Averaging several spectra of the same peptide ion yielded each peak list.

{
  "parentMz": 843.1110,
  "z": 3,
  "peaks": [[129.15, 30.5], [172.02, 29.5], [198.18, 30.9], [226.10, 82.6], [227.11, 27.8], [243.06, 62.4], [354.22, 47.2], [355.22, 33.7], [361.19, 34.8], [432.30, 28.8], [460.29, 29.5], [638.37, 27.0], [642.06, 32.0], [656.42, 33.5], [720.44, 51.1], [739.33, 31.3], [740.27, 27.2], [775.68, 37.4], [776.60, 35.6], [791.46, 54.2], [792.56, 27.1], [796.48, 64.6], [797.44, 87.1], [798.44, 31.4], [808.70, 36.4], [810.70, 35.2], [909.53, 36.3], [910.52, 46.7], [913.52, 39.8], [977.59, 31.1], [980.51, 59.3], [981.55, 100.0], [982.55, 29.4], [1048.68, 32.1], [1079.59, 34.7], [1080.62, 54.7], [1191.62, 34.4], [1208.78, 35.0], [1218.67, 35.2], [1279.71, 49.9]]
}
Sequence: PQQSVASSKPPTTAVASVATTVPM[Oxidation]R, fairly high
PTMs: oxidation on M24 | Calculated monoisotopic mass: 2526.3112 Da | Explained intensity: 28% | Cleavages seen: 9 of 24
Marked peaks: 226.10 b2, 791.46 y7, 720.44 y6, 354.22 b3, 913.52 b9, 1218.67 y12, 1208.78 b12, 1048.68 y10, 977.59 y9, 198.18 a2, 792.56 y7 iso1

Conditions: The sample originates from Zea mays. Fragmentation was done with HCD. Expect fragment mass errors of up to 0.5 m/z.